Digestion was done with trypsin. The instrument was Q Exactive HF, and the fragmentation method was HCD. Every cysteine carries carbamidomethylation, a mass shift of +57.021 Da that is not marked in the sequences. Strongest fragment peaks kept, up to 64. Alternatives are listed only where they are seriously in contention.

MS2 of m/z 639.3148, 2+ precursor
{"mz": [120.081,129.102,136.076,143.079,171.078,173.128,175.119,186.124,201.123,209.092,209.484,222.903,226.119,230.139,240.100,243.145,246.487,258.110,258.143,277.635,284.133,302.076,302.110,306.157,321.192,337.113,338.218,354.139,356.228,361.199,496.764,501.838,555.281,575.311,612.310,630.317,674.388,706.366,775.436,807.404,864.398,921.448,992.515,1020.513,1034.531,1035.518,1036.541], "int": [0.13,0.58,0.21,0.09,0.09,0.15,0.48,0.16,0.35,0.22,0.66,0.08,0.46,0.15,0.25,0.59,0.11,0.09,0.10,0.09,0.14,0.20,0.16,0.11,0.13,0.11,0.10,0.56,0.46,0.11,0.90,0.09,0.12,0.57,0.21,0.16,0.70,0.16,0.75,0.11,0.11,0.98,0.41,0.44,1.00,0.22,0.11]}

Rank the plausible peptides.
EQNMTVSEIAR
Chance of being right: 90%
Could also be: none in contention

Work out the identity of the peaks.
175.119 y1; 575.311 y5; 674.388 y6; 775.436 y7; 1020.513 y9; 258.110 b2; 240.100 b2-H2O; 354.139 b3-H2O; 630.317 precursor-H2O²⁺

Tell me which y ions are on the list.
y1, y5, y6, y7 and y9.

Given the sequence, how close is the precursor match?
Referenced to the computed m/z of 639.3114, the error is +5.4 ppm.

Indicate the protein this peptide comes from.
Uncharacterized protein (BSQ49_09990, A0A3S6QRX2, Liquorilactobacillus hordei), residues 263 to 273.

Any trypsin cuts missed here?
The peptide contains none.